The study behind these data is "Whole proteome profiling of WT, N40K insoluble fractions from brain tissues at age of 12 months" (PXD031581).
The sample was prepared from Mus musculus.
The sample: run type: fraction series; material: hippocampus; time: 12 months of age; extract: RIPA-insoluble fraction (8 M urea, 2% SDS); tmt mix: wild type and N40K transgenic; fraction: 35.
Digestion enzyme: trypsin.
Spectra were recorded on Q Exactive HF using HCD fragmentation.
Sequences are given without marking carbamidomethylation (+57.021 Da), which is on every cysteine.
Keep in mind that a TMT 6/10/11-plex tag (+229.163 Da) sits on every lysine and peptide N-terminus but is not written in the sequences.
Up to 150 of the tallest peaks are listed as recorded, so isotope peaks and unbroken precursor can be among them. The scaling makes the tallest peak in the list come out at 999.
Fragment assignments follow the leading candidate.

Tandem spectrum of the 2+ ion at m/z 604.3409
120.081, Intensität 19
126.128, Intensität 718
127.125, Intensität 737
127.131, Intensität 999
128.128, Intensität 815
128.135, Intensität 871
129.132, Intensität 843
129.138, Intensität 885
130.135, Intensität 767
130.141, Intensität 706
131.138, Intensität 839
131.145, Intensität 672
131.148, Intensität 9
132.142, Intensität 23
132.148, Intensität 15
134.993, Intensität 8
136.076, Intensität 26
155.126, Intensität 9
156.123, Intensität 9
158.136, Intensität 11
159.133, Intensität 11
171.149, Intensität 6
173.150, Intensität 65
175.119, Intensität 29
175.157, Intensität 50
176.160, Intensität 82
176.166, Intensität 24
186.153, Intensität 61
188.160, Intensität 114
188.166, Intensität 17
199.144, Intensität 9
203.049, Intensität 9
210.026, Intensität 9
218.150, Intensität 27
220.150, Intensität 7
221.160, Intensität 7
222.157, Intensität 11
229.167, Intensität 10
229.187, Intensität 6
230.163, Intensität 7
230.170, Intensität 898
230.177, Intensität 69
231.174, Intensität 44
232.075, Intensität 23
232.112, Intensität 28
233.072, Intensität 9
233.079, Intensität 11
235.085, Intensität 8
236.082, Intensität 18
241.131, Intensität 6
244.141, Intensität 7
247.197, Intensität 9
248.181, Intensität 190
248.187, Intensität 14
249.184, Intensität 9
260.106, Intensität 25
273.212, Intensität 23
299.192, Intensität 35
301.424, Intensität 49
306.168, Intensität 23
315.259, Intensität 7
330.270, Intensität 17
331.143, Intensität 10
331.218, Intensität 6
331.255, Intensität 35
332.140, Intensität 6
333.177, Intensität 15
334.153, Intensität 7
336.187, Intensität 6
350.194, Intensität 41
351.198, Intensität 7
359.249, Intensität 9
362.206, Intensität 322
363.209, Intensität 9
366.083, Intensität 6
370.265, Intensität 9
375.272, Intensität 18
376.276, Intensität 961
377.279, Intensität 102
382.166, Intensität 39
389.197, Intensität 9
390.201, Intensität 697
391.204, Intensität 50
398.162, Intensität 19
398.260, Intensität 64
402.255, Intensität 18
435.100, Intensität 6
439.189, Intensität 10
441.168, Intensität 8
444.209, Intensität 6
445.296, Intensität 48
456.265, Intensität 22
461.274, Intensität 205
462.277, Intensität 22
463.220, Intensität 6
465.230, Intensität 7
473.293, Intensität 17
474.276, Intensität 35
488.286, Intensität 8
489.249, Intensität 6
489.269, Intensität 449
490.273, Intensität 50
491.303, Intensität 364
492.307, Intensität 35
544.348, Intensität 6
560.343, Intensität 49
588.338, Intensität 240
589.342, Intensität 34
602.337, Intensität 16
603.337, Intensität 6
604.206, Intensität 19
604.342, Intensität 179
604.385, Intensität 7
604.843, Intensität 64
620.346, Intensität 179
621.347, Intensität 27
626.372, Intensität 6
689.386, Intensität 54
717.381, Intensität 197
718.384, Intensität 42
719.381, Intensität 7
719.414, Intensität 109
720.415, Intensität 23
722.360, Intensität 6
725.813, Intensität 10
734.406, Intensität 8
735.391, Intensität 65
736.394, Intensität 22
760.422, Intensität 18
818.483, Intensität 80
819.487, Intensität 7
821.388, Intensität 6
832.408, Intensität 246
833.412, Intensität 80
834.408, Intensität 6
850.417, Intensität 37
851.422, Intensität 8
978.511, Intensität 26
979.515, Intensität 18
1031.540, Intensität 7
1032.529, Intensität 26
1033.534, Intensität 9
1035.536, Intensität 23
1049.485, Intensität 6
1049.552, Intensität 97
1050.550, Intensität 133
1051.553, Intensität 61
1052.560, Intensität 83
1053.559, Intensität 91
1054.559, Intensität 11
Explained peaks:
376.276 y(1) +K
491.303 y(2) +D
620.346 y(3) +E
719.414 y(4) +V
489.269 b(3) +MAG
588.338 b(4) +V
717.381 b(5) +E
832.408 b(6) +D
359.249 y(1)-NH3
473.293 y(2)-H2O
474.276 y(2)-NH3
602.337 y(3)-H2O
461.274 a(3)
560.343 a(4)
689.386 a(5)
604.342 p^2+
230.170 intact tag
126.128 reporter ion
127.125 reporter ion
127.131 reporter ion
128.128 reporter ion
128.135 reporter ion
129.132 reporter ion
129.138 reporter ion
130.135 reporter ion
130.141 reporter ion
131.138 reporter ion
131.145 reporter ion
131.148 reporter ion
132.142 reporter ion isotope
132.148 reporter ion isotope
231.174 intact tag isotope
377.279 y(1) isotope
462.277 a(3) isotope
490.273 b(3) isotope
492.307 y(2) isotope
589.342 b(4) isotope
603.337 y(3)-H2O isotope
604.843 p^2+ isotope
621.347 y(3) isotope
718.384 b(5) isotope
719.381 b(5) 2nd isotope
720.415 y(4) isotope
833.412 b(6) isotope
Possible sequences:
  MAGVEDK | probable, 90%
PTMs: only the fixed ones
Calculated monoisotopic mass: 1206.6684 Da
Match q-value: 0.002
From protein: Dynein, axonemal, heavy chain 6 (Dnah6, E9Q0B6)
Position in protein: 2487-2493
Protein's organism: Mus musculus
Observed mass: 1206.667 Da
Order not fixed by the main ion series: M1-G3